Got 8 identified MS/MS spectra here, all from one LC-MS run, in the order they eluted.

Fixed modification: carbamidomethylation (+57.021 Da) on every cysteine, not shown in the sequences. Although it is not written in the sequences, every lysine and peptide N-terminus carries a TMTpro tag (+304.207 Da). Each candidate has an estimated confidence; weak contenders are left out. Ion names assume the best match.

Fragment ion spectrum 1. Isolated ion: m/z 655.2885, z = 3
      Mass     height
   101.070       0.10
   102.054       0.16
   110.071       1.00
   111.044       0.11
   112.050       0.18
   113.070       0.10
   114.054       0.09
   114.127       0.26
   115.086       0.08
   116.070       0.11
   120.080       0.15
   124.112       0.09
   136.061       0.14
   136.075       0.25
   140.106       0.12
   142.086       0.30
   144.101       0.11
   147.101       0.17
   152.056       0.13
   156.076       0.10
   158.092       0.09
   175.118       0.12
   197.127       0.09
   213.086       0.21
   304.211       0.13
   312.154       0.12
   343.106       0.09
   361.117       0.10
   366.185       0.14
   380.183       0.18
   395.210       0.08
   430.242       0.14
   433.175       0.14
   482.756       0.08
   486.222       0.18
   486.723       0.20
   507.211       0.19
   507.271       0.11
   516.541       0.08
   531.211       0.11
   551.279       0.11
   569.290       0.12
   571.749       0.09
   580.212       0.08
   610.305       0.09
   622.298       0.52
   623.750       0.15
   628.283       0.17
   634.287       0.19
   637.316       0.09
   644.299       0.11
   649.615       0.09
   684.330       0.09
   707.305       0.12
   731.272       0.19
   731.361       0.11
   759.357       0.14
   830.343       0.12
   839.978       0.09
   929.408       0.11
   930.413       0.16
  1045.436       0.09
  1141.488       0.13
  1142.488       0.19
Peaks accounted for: 102.054 is imm E, 110.071 is imm H, 136.075 is imm Y, 158.092 is y1-NH3, 175.118 is y1, 312.154 is PDV internal, 380.183 is b4(2+), 486.222 is b6(2+), 486.723 is b6(2+) isotope, 507.271 is b2, 622.298 is b3, 731.272 is y5-CH4SO, 731.361 is a4, 759.357 is b4, 830.343 is y6-CH4SO, 929.408 is y7-CH4SO, 1141.488 is y9-CH4SO
Assignment: SDDHPDVVY[Phospho]ETM[Oxidation]R [fairly high]
Formula: C73[13C]7H124N19[15N]2O32PS | Taxon: Homo sapiens

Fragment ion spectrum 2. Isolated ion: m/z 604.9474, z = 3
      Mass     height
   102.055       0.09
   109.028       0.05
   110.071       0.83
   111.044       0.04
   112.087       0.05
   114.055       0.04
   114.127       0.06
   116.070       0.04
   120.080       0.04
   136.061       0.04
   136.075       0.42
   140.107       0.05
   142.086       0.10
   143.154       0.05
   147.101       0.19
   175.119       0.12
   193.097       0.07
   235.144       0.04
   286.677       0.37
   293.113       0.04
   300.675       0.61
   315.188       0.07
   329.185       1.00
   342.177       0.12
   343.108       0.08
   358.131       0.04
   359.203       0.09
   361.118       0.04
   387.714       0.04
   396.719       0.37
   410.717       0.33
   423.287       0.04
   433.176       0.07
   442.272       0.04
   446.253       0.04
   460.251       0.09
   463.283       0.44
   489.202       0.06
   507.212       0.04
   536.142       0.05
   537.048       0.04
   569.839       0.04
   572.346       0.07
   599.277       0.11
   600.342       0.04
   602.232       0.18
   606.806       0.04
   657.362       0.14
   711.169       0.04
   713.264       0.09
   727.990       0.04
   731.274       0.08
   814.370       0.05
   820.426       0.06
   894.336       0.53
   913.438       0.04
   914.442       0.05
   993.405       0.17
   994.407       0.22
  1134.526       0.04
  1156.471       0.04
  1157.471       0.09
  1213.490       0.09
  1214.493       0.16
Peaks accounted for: 102.055 is imm E, 110.071 is imm H, 112.087 is imm R-NH3, 136.075 is imm Y, 175.119 is y1, 293.113 is YE internal, 300.675 is b3(2+), 329.185 is b4(2+), 342.177 is y3-NH3, 359.203 is y3, 410.717 is b5(2+), 460.251 is b6(2+), 463.283 is b2, 536.142 is YEY[Phospho] internal, 572.346 is a3, 599.277 is prec-NH3(3+), 600.342 is b3, 602.232 is y4, 657.362 is b4, 713.264 is y5-H2O, 731.274 is y5, 820.426 is b5, 894.336 is y6, 993.405 is y7, 1156.471 is y8, 1213.490 is y9
Assignment: TGHGYVYEY[Phospho]PSR [high]
Formula: C73[13C]7H115N18[15N]2O26P | Taxon: Homo sapiens

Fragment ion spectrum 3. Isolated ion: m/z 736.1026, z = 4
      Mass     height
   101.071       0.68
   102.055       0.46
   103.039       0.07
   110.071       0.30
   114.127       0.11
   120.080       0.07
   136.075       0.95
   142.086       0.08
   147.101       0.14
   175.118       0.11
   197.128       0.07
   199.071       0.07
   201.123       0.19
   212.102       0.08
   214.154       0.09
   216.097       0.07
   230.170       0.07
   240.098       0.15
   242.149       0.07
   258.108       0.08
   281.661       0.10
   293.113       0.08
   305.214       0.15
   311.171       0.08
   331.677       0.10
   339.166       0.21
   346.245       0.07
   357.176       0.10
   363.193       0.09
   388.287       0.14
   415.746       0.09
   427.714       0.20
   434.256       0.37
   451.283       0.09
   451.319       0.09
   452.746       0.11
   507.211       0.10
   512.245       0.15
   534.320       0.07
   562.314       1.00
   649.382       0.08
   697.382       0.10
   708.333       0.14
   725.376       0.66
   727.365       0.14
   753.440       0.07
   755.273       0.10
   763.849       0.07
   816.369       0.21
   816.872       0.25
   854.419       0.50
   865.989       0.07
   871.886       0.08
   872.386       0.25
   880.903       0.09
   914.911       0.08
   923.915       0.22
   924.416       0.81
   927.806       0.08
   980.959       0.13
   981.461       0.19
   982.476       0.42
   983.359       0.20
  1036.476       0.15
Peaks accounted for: 101.071 is imm Q, 102.055 is imm E, 136.075 is imm Y, 175.118 is y1, 201.123 is LS internal, 214.154 is QL-CO internal, 216.097 is SQ internal, 240.098 is EQ-H2O internal, 242.149 is QL internal, 258.108 is EQ internal, 293.113 is YE internal, 305.214 is whole tag, 434.256 is b1, 512.245 is y4, 534.320 is a2, 562.314 is b2, 649.382 is SEK internal, 697.382 is a3, 708.333 is y8(2+), 725.376 is b3, 755.273 is y5, 763.849 is y9-H2O(2+), 816.369 is y10(2+), 816.872 is y10(2+) isotope, 854.419 is b4, 871.886 is y11-NH3(2+), 914.911 is y12-H2O(2+), 923.915 is y12(2+), 982.476 is b5, 983.359 is y7
Assignment: EQYEQLSQSEKNNY[Phospho]YSSR [high]
Formula: C111[13C]14H192N29[15N]4O46P | Taxon: Homo sapiens

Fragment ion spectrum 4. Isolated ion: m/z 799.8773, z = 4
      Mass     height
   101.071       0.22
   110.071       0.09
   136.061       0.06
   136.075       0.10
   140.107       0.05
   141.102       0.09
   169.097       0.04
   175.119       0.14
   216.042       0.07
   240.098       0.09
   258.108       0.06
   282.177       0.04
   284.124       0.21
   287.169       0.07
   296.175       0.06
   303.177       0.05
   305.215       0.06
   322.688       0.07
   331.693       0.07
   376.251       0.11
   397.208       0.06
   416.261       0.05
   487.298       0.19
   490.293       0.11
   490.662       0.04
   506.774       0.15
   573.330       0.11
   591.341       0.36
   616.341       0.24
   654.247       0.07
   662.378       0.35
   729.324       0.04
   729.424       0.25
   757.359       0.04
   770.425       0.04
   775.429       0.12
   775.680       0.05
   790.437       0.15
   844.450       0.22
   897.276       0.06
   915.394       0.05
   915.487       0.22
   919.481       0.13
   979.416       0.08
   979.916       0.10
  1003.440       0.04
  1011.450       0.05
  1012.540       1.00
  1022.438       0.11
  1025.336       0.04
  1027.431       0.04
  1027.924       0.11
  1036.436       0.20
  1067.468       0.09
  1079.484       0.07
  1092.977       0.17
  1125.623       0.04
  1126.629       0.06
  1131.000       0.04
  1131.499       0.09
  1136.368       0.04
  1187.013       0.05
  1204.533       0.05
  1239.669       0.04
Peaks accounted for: 101.071 is imm Q, 110.071 is imm H, 136.075 is imm Y, 141.102 is PA-CO internal, 169.097 is PA internal, 175.119 is y1, 216.042 is imm Y(ph), 240.098 is QE-H2O internal, 258.108 is QE internal, 284.124 is PAD internal, 303.177 is y2, 305.215 is whole tag, 376.251 is b1, 397.208 is LPAD internal, 416.261 is y3, 487.298 is y4, 490.293 is b2, 506.774 is y9(2+), 573.330 is b3-H2O, 591.341 is b3, 616.341 is y5, 662.378 is b4, 729.424 is y6, 790.437 is b5, 844.450 is y7, 915.487 is y8, 919.481 is b6, 979.416 is b14(2+), 979.916 is b14(2+) isotope, 1011.450 is y17(2+), 1012.540 is y9, 1027.431 is b15-H2O(2+), 1027.924 is b15-NH3(2+), 1036.436 is b15(2+), 1092.977 is b16(2+), 1125.623 is y10, 1126.629 is y10 isotope, 1131.000 is y19-NH3(2+), 1131.499 is y19-NH3(2+) isotope, 1239.669 is y11
Assignment: ANTAQEQQY[Phospho]GSHEENLPADLEALQR [fairly high]
Formula: C125[13C]7H208N37[15N]2O51P | Taxon: Homo sapiens

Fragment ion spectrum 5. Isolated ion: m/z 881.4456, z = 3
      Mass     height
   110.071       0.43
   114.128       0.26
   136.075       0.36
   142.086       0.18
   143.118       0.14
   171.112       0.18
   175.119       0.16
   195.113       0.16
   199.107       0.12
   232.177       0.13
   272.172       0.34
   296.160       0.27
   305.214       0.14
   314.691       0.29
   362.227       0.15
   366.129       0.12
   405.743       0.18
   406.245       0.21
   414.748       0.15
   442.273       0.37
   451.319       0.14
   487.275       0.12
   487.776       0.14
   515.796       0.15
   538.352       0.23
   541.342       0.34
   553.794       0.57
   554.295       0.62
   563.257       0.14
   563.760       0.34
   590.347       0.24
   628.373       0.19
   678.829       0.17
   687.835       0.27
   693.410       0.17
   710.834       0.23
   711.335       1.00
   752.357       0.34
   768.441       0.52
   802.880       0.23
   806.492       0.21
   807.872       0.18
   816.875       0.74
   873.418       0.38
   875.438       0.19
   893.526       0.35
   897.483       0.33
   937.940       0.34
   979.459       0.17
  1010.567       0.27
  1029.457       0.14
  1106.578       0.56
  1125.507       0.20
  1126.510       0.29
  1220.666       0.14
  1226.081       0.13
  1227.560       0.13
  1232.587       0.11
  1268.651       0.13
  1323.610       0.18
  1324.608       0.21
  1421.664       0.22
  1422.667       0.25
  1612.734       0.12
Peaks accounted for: 110.071 is imm H, 136.075 is imm Y, 305.214 is whole tag, 451.319 is y1, 515.796 is b7(2+), 538.352 is y2, 678.829 is b9-H2O(2+), 687.835 is b9(2+), 693.410 is b4, 752.357 is b10(2+), 768.441 is y4, 806.492 is b5, 807.872 is b11-H2O(2+), 816.875 is b11(2+), 873.418 is b12(2+), 875.438 is prec-H2O(3+), 893.526 is b6, 897.483 is y5, 937.940 is b13(2+), 979.459 is b14-H2O(2+), 1010.567 is y6, 1268.651 is y8, 1612.734 is y10
Assignment: TTSVISHTY[Phospho]EEIETESK [high]
Formula: C99[13C]14H183N22[15N]4O43P | Taxon: Homo sapiens

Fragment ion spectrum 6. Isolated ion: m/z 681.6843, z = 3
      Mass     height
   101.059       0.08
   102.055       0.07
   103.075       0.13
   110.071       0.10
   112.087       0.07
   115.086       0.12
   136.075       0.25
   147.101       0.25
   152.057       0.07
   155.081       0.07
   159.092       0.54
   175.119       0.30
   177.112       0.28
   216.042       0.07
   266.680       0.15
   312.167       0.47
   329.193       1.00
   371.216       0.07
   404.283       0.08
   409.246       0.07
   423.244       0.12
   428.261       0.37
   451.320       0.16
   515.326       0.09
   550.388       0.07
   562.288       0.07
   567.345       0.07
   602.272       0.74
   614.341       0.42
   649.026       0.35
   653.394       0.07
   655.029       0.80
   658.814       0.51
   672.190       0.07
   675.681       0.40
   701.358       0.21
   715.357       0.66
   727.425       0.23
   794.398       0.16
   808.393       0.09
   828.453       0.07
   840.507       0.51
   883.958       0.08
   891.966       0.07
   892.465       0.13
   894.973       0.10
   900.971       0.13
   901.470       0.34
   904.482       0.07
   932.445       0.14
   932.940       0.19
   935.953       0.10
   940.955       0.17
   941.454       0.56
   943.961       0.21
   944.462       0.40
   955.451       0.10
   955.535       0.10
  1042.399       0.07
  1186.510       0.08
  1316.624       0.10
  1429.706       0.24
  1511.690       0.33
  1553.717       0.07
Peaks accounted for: 102.055 is imm E, 112.087 is imm R-NH3, 136.075 is imm Y, 155.081 is PG internal, 159.092 is imm W, 175.119 is y1, 216.042 is imm Y(ph), 266.680 is b2(2+), 312.167 is y3-NH3, 329.193 is y3, 423.244 is b5(2+), 428.261 is y4, 515.326 is b2-NH3, 602.272 is b7(2+), 614.341 is y5, 649.026 is prec-H3PO4(3+), 658.814 is b8(2+), 672.190 is PSEY[Phospho]D internal, 675.681 is prec-H2O(3+), 715.357 is b9(2+), 727.425 is y6, 808.393 is b10(2+), 828.453 is b5-NH3, 840.507 is y7, 955.535 is y8, 1186.510 is b7-NH3, 1316.624 is b8, 1429.706 is b9, 1511.690 is y12
Assignment: ARPSEY[Phospho]DLLWVPGR [high]
Formula: C84[13C]7H141N22[15N]2O27P | Taxon: Homo sapiens

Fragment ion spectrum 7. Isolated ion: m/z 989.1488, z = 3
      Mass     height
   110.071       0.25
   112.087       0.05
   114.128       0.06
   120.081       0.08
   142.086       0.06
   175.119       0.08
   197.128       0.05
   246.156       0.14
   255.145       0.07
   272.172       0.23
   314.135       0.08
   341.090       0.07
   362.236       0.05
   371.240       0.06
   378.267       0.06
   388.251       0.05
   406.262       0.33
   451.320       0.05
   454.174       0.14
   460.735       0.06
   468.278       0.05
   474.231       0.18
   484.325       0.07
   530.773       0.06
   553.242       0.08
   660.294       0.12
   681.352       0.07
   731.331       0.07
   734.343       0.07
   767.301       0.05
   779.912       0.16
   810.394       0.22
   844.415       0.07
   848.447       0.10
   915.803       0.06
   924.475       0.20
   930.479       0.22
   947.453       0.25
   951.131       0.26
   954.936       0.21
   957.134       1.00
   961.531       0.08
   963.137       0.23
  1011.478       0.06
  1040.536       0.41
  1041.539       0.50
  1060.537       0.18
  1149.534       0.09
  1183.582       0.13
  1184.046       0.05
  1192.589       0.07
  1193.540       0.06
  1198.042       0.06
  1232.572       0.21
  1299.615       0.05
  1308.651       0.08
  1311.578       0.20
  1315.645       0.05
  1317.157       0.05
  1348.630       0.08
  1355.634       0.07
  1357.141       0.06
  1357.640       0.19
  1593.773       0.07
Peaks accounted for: 110.071 is imm H, 112.087 is imm R-NH3, 120.081 is imm F, 175.119 is y1, 246.156 is y2, 314.135 is PES internal, 454.174 is PY[Phospho]L internal, 474.231 is b5(2+), 530.773 is b6(2+), 553.242 is PY[Phospho]LV internal, 660.294 is y6, 681.352 is b3, 731.331 is y7, 767.301 is PESPY[Phospho]L internal, 810.394 is b4, 844.415 is y8, 947.453 is b5, 954.936 is b13-NH3(2+), 1040.536 is y10, 1041.539 is y10 isotope, 1060.537 is b6
Assignment: FNDEHIPESPY[Phospho]LVPVIAPSDDAR [fairly high]
Formula: C124[13C]7H199N30[15N]2O44P | Taxon: Homo sapiens

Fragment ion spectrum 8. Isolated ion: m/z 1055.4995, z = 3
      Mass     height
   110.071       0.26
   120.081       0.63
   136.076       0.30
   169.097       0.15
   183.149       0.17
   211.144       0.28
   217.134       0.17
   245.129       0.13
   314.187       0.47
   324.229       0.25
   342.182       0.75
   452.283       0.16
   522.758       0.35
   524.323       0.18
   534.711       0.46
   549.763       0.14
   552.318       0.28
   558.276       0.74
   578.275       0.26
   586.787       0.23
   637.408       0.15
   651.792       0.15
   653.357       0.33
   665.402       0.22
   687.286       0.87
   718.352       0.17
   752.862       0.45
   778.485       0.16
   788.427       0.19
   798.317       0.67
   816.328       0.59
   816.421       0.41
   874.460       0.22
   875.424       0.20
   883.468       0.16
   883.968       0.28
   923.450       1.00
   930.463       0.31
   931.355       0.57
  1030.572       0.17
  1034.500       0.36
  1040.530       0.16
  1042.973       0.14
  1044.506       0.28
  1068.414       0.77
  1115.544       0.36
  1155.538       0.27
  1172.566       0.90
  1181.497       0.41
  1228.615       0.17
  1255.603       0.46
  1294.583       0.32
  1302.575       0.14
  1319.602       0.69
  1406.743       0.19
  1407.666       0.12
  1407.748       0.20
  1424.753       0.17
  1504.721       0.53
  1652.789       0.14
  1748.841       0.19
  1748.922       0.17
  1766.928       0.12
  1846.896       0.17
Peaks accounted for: 110.071 is imm H, 120.081 is imm F, 136.076 is imm Y, 183.149 is PI-CO internal, 211.144 is PI internal, 217.134 is PF-CO internal, 245.129 is PF internal, 324.229 is PII internal, 342.182 is PPF internal, 452.283 is b1, 534.711 is y8(2+), 552.318 is PPFPI internal, 653.357 is b3, 665.402 is PPFPII internal, 687.286 is y5, 752.862 is y12(2+), 788.427 is a4, 798.317 is y6-H2O, 816.328 is y6, 816.421 is b4, 923.450 is y15(2+), 930.463 is b5, 931.355 is y7, 1044.506 is b6, 1068.414 is y8, 1115.544 is b7, 1155.538 is b8-NH3, 1172.566 is b8, 1181.497 is y9, 1255.603 is b9-CH4SO, 1294.583 is y10, 1302.575 is b9-NH3, 1319.602 is b9, 1407.666 is y11, 1504.721 is y12, 1748.841 is y14
Assignment: FNSYNNAGM[Oxidation]PPFPIIIHDEPTY[Phospho]AR [high]
Formula: C135[13C]7H208N33[15N]2O43PS | Taxon: Homo sapiens

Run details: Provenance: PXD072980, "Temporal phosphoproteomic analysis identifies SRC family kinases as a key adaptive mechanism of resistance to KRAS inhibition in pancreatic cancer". Sample: Homo sapiens. Proteins were cut into peptides with trypsin. Note that the data were acquired on Orbitrap Exploris 480 with HCD fragmentation.